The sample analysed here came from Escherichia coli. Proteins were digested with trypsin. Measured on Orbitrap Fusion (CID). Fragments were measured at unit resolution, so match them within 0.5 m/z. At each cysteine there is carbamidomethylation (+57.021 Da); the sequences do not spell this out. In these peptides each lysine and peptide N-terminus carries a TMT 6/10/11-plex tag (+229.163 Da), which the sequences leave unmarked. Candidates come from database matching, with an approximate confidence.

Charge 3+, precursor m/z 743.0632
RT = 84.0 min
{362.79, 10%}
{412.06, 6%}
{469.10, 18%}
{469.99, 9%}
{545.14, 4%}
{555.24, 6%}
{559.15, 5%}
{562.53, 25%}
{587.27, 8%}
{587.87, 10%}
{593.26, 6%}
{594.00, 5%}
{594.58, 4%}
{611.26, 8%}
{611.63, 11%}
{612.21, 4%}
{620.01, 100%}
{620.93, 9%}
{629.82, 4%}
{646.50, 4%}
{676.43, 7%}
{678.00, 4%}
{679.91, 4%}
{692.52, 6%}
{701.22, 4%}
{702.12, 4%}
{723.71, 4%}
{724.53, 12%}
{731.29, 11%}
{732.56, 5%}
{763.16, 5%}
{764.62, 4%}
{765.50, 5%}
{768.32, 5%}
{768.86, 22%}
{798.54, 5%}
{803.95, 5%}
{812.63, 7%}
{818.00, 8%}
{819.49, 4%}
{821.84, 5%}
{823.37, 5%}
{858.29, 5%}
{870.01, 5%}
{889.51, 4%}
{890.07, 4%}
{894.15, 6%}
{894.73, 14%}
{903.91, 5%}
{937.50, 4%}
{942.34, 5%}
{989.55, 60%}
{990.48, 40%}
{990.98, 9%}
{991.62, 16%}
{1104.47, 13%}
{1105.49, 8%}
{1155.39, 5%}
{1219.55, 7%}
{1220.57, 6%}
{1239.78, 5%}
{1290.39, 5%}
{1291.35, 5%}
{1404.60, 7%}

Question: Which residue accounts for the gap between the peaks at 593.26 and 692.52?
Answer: Observed 99.26, residue mass 99.07, matched to valine (V).

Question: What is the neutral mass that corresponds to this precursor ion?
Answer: 2226.168 Da. Working: subtract the proton mass 1.00728 from the m/z, then multiply by 3.

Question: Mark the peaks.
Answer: 593.26 = y5; 692.52 = y6; 989.55 = y9; 1104.47 = y10; 1219.55 = y11; 1404.60 = y13; 894.73 = y16++; 587.27 = b3; 362.79 = b4++; 823.37 = b5; 937.50 = b6; 469.10 = b6++; 562.53 = b8++; 620.01 = b9++; 768.86 = b12++; 818.00 = b13++; 611.26 = b9-NH3++ or b9-H2O++; 724.53 = b4 or b11-NH3++; 990.48 = y9 M+1; 1105.49 = y10 M+1

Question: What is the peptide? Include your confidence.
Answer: PIFHVNADDPEAVAFVTR
Confidence: 0.99
Alternatives: none found

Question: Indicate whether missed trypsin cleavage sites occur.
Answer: None were missed.

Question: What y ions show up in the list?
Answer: y5, y6, y9, y10, y11, y13 and y16.

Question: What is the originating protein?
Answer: 2-oxoglutarate dehydrogenase E1 component (sucA, P0AFG5), residues 418 to 435.

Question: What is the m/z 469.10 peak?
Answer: Ion b6++ is the peak at m/z 469.10: the first 6 residues (PIFHVN), charge 2+.